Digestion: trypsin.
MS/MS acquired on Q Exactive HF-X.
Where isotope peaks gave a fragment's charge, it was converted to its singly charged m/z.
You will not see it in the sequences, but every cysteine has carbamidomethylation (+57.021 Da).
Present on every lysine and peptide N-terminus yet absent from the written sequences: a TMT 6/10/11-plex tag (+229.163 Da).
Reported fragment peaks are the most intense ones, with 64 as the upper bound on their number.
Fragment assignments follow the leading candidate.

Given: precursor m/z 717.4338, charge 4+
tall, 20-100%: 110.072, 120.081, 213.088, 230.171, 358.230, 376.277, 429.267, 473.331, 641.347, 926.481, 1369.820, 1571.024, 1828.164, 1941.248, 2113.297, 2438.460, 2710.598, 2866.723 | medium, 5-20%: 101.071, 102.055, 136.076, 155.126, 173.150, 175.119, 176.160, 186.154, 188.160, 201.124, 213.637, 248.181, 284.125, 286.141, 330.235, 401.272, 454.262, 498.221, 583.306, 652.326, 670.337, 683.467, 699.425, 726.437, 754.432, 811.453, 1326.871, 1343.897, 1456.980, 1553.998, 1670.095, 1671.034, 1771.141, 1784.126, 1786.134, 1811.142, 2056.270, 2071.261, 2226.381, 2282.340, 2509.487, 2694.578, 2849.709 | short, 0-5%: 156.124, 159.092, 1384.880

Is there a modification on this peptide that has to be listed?
Negative.

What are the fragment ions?
376.277 y1 +K
473.331 y2 +P
683.467 y4 +PL
1343.897 y7 +FKR
1456.980 y8 +L
1571.024 y9 +N
1670.095 y10 +V
1771.141 y11 +T
1828.164 y12 +G
1941.248 y13 +L
2056.270 y14 +D
2113.297 y15 +G
2226.381 y16 +I
2438.460 y18 +PD
2509.487 y19 +A
358.230 b1 +Q
429.267 b2 +A
641.347 b4 +PD
754.432 b5 +I
811.453 b6 +G
926.481 b7 +D
1326.871 y7-NH3
1553.998 y9-NH3
1811.142 y12-NH3
330.235 a1
401.272 a2
726.437 a5
2866.723 p
201.124 int(TV)
213.088 int(PD)
284.125 int(APD)
286.141 int(DIG)
498.221 int(PDIGD)
101.071 imm(Q)
120.081 imm(F)
230.171 intact tag

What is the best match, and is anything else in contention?
QAPDIGDLGTVNLFKRPLPK [99%]

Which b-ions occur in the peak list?
b1, b2, b4, b5, b6 and b7.

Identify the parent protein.
Mediator of RNA polymerase II transcription subunit 17 (MED17, Q9NVC6), residues 264 to 283.

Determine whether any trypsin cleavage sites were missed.
Yes: after K15 (1 in all).